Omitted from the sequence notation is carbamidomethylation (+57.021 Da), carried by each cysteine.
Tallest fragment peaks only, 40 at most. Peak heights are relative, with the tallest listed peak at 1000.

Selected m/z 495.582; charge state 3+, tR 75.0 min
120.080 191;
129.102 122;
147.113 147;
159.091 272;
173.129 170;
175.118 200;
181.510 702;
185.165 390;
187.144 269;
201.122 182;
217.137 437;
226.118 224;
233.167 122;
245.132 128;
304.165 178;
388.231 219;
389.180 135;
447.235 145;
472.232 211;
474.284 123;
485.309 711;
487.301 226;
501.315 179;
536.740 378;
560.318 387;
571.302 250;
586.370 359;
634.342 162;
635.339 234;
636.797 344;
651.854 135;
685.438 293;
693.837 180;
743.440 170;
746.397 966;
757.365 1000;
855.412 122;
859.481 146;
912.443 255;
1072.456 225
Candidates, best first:
  VLSLCGHEDWIR (confidence 99%)
Chemical formula: C65H101N19O19S | Calculated mass: 1483.7242 Da | Intensity explained: 23% | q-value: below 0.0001 | Protein: Elongator complex protein 2 (ELP2, Q6IA86) | Residues: 200-211 | Observed mass: 1483.724 Da | Order not fixed by the main ion series: V1-L2, S3-L4, H7-D9, W10-I11
Peaks accounted for: 159.091 is immonium W; 175.118 is y1; 185.165 is a2; 474.284 is y3; 536.740 is y8 2+; 571.302 is y4-H2O; 636.797 is y10 2+; 855.412 is y6; 912.443 is y7; 1072.456 is y8
Probable co-eluting peptide: FGVVVVGVGR (2+), giving 304.165 is b3; 388.231 is y4; 487.301 is y5; 586.370 is y6; 685.438 is y7

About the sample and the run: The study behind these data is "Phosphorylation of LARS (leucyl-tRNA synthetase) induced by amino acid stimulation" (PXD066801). The sample material stems from Homo sapiens. Sample details: strain: HEK293T; material: cells; genotype: overexpression of FLAG-tagged LARS; extract: anti-FLAG affinity purification, in-gel digest of LARS band. Proteolysis: trypsin. The instrument was Orbitrap Eclipse.